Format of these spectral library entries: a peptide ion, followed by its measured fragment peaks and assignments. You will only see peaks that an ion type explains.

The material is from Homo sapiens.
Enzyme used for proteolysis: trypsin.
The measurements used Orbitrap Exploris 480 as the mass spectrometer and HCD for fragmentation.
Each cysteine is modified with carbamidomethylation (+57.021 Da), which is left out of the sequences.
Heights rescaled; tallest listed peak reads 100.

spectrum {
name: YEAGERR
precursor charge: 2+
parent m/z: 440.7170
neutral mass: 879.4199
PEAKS
136.076 100 Imm-Y,
175.119 53 y1,
265.118 30 a2,
293.113 22 b2,
294.664 45 y5^2,
331.220 14 y2,
359.186 7 y6^2,
432.204 7 prec-NH3^2,
571.294 22 y5-NH3,
588.321 10 y5,
700.337 8 y6-NH3,
717.363 7 y6
}
Certainty: fairly high, 85%